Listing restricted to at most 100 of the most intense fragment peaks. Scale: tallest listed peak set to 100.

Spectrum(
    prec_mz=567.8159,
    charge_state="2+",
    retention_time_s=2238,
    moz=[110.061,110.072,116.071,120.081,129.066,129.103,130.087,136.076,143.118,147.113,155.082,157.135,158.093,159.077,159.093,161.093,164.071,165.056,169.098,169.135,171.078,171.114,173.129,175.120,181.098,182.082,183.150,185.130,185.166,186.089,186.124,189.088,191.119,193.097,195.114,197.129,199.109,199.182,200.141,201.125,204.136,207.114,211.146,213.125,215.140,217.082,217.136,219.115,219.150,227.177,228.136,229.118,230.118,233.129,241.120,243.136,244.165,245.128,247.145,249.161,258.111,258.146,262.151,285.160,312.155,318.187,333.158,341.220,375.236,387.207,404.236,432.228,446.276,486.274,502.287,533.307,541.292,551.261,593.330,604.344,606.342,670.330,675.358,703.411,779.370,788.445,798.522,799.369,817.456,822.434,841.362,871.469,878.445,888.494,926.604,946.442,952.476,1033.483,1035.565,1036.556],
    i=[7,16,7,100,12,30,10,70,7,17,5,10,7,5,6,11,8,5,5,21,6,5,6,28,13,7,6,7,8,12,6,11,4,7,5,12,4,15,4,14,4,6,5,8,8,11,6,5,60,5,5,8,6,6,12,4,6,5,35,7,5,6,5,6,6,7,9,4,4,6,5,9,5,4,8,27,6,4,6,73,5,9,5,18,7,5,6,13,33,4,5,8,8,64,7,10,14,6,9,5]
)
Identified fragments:
m/z 175.120: y1+
m/z 262.151: y2+
m/z 375.236: y3+
m/z 446.276: y4+
m/z 533.307: y5+
m/z 604.344: y6+
m/z 703.411: y7+
m/z 817.456: y8+
m/z 888.494: y9+
m/z 1035.565: y10+
m/z 247.145: b2+
m/z 318.187: b3+
m/z 432.228: b4+
m/z 158.093: y1-NH3+
m/z 245.128: y2-NH3+
m/z 871.469: y9-NH3+
m/z 219.150: a2+
m/z 143.118: VA-CO internal
m/z 157.135: AI-CO internal
m/z 159.077: AS internal
m/z 171.114: VA internal
m/z 173.129: IS-CO internal
m/z 185.130: AI internal
m/z 186.089: AN internal
m/z 191.119: FA-CO internal
m/z 201.125: IS internal
m/z 219.115: FA internal
m/z 258.146: VAS internal
m/z 333.158: FAN internal
m/z 120.081: imm F
Sequence: VFANVASAISR (0.99)
Modifications: none
Molecular formula: C50H83N15O15
Intensity explained: 49%
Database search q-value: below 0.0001
Measured neutral mass: 1133.617 Da

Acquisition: Digestion was done with trypsin. Ions fragmented via HCD.